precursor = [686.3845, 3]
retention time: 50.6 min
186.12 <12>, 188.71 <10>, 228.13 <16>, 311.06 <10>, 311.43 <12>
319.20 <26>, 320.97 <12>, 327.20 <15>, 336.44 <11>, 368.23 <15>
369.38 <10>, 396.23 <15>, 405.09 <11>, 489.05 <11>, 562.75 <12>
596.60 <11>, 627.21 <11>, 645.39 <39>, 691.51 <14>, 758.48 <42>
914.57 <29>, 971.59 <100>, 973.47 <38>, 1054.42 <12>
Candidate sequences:
1) GPAAVQYGSAAIGGVINVITAK [highly likely, 90%]
PTMs: none
Formula: C92H153N25O28
Calculated mass: 2056.1317 Da
From protein: TonB-dependent receptor-related protein (CT0935, Q8KDV9)
Residues: 163-184
Species: Chlorobaculum tepidum
Neutral mass: 2056.132 Da
Residues the ladder does not order: G1-V5, Q6-A11, G14-V15, N17-I19, T20-K22
Peaks accounted for:
m/z 319.20: y3
m/z 645.39: y6
m/z 758.48: y7
m/z 914.57: y9
m/z 971.59: y10
m/z 396.23: b5
m/z 973.47: b11
m/z 368.23: a5
m/z 228.13: internal VQ
m/z 327.20: internal VIN

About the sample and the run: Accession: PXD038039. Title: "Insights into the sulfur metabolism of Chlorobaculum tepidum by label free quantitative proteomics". The sample derives from Chlorobaculum tepidum TLS. Proteolysis was carried out with trypsin. Peptides were fragmented with HCD.